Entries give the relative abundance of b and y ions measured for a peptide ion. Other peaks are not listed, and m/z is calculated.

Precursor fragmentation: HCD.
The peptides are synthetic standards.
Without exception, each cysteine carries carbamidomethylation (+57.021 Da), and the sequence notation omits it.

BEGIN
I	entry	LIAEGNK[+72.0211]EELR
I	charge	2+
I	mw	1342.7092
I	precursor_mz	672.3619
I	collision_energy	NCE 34
MZ | int | ion
175.119 | 11 | y1
227.175 | 27 | b2
288.203 | 10 | y2
298.213 | 7 | b3
373.706 | 1 | y5²⁺
417.246 | 6 | y3
427.255 | 1 | b4
430.727 | 1 | y6²⁺
459.238 | 1 | y7²⁺
546.288 | 11 | y4
559.278 | 1 | y9²⁺
746.404 | 8 | y5
860.447 | 7 | y6
917.469 | 51 | y7
1046.511 | 29 | y8
1117.548 | 100 | y9
1230.632 | 5 | y10
END

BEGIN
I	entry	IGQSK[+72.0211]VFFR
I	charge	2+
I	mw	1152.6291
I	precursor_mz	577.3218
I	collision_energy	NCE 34
MZ | int | ion
171.113 | 11 | b2
175.119 | 17 | y1
299.171 | 10 | b3
322.187 | 18 | y2
343.198 | 2 | b6²⁺
384.724 | 3 | y5²⁺
386.203 | 1 | b4
428.240 | 2 | y6²⁺
469.256 | 44 | y3
492.269 | 1 | y7²⁺
568.324 | 46 | y4
586.320 | 1 | b5
768.440 | 31 | y5
855.472 | 97 | y6
983.531 | 19 | y7
1040.552 | 100 | y8
END

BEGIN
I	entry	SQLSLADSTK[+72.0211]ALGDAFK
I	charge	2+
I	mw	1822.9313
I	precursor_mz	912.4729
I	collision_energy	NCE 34
MZ | int | ion
147.113 | 29 | y1
216.098 | 100 | b2
294.181 | 12 | y2
329.182 | 30 | b3
365.218 | 11 | y3
416.214 | 9 | b4
480.245 | 15 | y4
537.267 | 22 | y5
650.351 | 23 | y6
721.388 | 26 | y7
1109.584 | 18 | y10
1224.611 | 28 | y11
1295.648 | 41 | y12
1408.732 | 11 | y13
1495.764 | 17 | y14
1608.848 | 9 | y15
END

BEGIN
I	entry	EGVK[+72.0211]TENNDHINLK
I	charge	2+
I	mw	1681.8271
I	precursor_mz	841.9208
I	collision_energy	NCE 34
MZ | int | ion
147.113 | 82 | y1
187.071 | 68 | b2
260.197 | 52 | y2
286.140 | 23 | b3
374.240 | 100 | y3
486.256 | 25 | b4
487.324 | 45 | y4
624.383 | 89 | y5
739.410 | 51 | y6
END

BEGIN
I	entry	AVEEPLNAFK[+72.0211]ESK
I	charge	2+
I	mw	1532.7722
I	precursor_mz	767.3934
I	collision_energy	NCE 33
MZ | int | ion
147.113 | 12 | y1
171.113 | 53 | b2
234.145 | 12 | y2
300.155 | 23 | b3
363.187 | 6 | y3
429.198 | 5 | b4
553.298 | 27 | y9²⁺
563.304 | 24 | y4
650.825 | 29 | b11²⁺
710.372 | 21 | y5
781.409 | 22 | y6
824.415 | 2 | b8
895.452 | 34 | y7
1008.536 | 15 | y8
1105.589 | 100 | y9
1234.631 | 12 | y10
1300.642 | 4 | b11
1363.674 | 15 | y11
END

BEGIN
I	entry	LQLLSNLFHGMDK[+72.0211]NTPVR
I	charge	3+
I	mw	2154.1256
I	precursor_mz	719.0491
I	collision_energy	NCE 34
MZ | int | ion
175.119 | 19 | y1
186.124 | 2 | y3²⁺
242.150 | 100 | b2
355.234 | 23 | b3
371.240 | 11 | y3
472.288 | 7 | y4
586.331 | 7 | y5
613.801 | 41 | y10²⁺
687.335 | 12 | y11²⁺
743.877 | 5 | y12²⁺
786.447 | 27 | y6
800.899 | 14 | y13²⁺
844.415 | 41 | y14²⁺
892.954 | 4 | b15²⁺
900.957 | 42 | y15²⁺
901.474 | 43 | y7
957.499 | 57 | y16²⁺
1032.514 | 13 | y8
1089.536 | 88 | y9
1226.595 | 78 | y10
1373.663 | 36 | y11
1486.747 | 5 | y12
1600.790 | 2 | y13
END

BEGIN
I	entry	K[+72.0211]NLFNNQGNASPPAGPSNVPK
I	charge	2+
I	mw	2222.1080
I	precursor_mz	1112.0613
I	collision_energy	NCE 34
MZ | int | ion
147.113 | 3 | y1
244.166 | 25 | y2
315.166 | 30 | b2
343.234 | 3 | y3
428.250 | 27 | b3
457.277 | 2 | y4
575.319 | 6 | b4
641.362 | 9 | y6
689.362 | 2 | b5
698.383 | 13 | y7
769.420 | 3 | y8
803.405 | 2 | b6
866.473 | 13 | y9
931.463 | 3 | b7
963.526 | 100 | y10
1050.558 | 17 | y11
1121.595 | 8 | y12
1235.638 | 5 | y13
1292.659 | 11 | y14
1420.718 | 3 | y15
1534.761 | 3 | y16
1648.804 | 4 | y17
END

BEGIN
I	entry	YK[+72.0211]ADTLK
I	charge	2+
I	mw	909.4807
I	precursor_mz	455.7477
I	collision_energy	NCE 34
MZ | int | ion
147.113 | 45 | y1
260.197 | 19 | y2
361.245 | 31 | y3
364.187 | 31 | b2
374.216 | 6 | y6²⁺
435.224 | 9 | b3
476.271 | 15 | y4
547.309 | 100 | y5
550.251 | 7 | b4
651.298 | 3 | b5
747.425 | 65 | y6
764.383 | 1 | b6
END

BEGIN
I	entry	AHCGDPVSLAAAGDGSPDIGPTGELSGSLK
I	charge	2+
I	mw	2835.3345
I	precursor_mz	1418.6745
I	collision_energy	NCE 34
MZ | int | ion
147.113 | 29 | y1
209.103 | 100 | b2
369.134 | 62 | b3
404.250 | 20 | y4
491.282 | 27 | y5
541.182 | 100 | b5
737.304 | 29 | b7
824.336 | 21 | b8
1045.552 | 60 | y11
1158.636 | 35 | y12
1370.716 | 22 | y14
1514.770 | 31 | y16
END

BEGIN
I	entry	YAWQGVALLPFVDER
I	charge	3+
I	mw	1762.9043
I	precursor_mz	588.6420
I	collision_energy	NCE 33
MZ | int | ion
175.119 | 11 | y1
235.108 | 3 | b2
304.162 | 49 | y2
381.693 | 28 | y6²⁺
419.188 | 6 | y3
421.187 | 2 | b3
438.235 | 1 | y7²⁺
518.257 | 17 | y4
549.246 | 2 | b4
606.267 | 4 | b5
665.325 | 27 | y5
705.336 | 5 | b6
762.378 | 100 | y6
776.373 | 13 | b7
875.462 | 7 | y7
889.457 | 5 | b8
988.546 | 2 | y8
1002.541 | 1 | b9
1059.583 | 3 | y9
1215.673 | 1 | y11
END

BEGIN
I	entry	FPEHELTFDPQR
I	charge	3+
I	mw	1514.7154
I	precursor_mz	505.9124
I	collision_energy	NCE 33
MZ | int | ion
175.119 | 10 | y1
200.619 | 9 | y3²⁺
245.128 | 1 | b2
256.119 | 1 | b4²⁺
258.132 | 1 | y4²⁺
303.178 | 4 | y2
320.640 | 4 | b5²⁺
331.666 | 1 | y5²⁺
374.171 | 1 | b3
377.182 | 1 | b6²⁺
400.230 | 100 | y3
427.706 | 1 | b7²⁺
511.230 | 4 | b4
515.257 | 13 | y4
571.783 | 4 | y9²⁺
607.280 | 2 | b10²⁺
640.273 | 8 | b5
662.326 | 12 | y5
684.831 | 3 | y11²⁺
753.357 | 5 | b6
763.373 | 14 | y6
854.404 | 3 | b7
876.457 | 8 | y7
1005.500 | 7 | y8
1142.559 | 1 | y9
END

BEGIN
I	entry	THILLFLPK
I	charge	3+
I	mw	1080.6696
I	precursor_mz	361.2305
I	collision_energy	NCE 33
MZ | int | ion
147.113 | 35 | y1
239.114 | 87 | b2
244.166 | 94 | y2
352.198 | 100 | b3
357.250 | 7 | y3
465.282 | 26 | b4
END

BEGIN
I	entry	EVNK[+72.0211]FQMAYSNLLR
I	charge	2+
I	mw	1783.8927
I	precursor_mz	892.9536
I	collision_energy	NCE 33
MZ | int | ion
175.119 | 18 | y1
229.118 | 8 | b2
288.203 | 7 | y2
343.161 | 10 | b3
401.287 | 5 | y3
515.330 | 8 | y4
543.277 | 17 | b4
602.362 | 27 | y5
690.346 | 3 | b5
765.425 | 38 | y6
818.404 | 2 | b6
836.462 | 55 | y7
967.503 | 64 | y8
1020.482 | 1 | b8
1095.562 | 95 | y9
1242.630 | 100 | y10
1442.746 | 16 | y11
1556.789 | 10 | y12
END